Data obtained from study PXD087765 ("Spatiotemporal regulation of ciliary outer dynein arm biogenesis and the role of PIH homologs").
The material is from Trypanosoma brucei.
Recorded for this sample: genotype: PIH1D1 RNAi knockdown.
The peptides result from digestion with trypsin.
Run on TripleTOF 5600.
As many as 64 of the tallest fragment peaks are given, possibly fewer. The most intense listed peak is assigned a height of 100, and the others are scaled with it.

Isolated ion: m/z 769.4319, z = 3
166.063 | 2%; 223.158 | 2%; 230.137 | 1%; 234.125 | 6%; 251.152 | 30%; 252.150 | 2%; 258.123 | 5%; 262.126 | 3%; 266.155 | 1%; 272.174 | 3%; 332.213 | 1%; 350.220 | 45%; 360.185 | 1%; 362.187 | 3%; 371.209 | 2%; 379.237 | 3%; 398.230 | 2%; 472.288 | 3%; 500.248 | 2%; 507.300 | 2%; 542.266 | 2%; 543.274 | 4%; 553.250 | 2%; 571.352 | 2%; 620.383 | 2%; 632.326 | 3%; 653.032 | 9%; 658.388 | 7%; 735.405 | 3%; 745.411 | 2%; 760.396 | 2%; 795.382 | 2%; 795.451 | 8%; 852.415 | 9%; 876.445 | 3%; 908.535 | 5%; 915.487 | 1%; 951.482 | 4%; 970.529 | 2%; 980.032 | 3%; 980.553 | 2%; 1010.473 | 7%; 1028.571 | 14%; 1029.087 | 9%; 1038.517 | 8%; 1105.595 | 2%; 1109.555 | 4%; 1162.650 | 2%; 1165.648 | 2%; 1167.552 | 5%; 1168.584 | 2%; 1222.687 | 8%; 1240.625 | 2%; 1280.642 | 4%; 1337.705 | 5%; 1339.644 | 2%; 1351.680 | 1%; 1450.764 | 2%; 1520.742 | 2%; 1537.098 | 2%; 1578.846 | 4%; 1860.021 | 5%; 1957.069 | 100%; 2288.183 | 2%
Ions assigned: 272.174 y2 +PR, 472.288 y4 +TV, 571.352 y5 +V, 658.388 y6 +S, 795.451 y7 +H, 398.230 y7²⁺, 908.535 y8 +L, 1165.648 y10 +WA, 1222.687 y11 +G, 1337.705 y12 +D, 1450.764 y13 +L, 1578.846 y14 +Q, 1860.021 y17 +PAI, 1957.069 y18 +P, 653.032 y18³⁺, 1028.571 y19²⁺ +V, 251.152 b2 +LH, 350.220 b3 +V, 970.529 y18-NH3²⁺, 332.213 b3-H2O, 223.158 a2, 258.123 int(WA), 266.155 int(PPA), 371.209 int(WAL), 379.237 int(PPAI), 507.300 int(PPAIQ), 620.383 int(PPAIQL), 252.150 b2 M+1, 1029.087 y19²⁺ M+1
Top candidate: LHVPPAIQLDGWALHSVTVPR - 99%
Chemical formula: C107H168N30O27 | Calculated monoisotopic mass: 2305.2695 Da | Order not fixed by the main ion series: L1-H2, P5-I7, W12-A13, T18-V19, P20-R21